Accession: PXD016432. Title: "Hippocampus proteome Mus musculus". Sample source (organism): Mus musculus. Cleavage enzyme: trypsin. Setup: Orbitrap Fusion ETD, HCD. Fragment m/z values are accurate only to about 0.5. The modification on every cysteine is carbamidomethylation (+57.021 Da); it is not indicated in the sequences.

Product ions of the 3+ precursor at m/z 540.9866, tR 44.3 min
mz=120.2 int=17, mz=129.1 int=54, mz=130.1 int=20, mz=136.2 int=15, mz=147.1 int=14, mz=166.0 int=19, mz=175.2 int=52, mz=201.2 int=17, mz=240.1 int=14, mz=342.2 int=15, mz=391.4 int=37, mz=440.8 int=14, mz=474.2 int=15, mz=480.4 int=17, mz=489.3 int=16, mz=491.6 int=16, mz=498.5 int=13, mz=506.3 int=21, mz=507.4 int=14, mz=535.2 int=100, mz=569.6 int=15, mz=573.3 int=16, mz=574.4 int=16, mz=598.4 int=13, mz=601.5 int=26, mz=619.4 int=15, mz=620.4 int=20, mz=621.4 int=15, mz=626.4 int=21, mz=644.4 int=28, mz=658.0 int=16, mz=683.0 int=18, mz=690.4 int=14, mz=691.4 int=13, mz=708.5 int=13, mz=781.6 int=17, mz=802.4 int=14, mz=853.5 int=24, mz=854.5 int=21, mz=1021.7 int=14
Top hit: QKLIEEVHAVVTVR - firm
Mods: none
Calculated mass: 1619.9359 Da
Error: +1.3 ppm
Share of listed intensity explained: 53%
Protein match: AP-2 complex subunit sigma (Ap2s1, P62743)
Position in protein: 29-42
Order not fixed by the main ion series: L3-E6, V11-V13
Labelled peaks: b2 2+ at 129.1, y1 at 175.2, b2-NH3 at 240.1, a3 at 342.2, y7 2+ at 391.4, y8 2+ at 440.8, y4 at 474.2, b8-H2O 2+ at 480.4, b8 2+ at 489.3, y13 3+ at 498.5, precursor-H2O 3+ at 535.2, y5 at 573.3, y11 2+ or y6-H2O at 626.4, y6 at 644.4, y12 2+ at 683.0, y7 at 781.6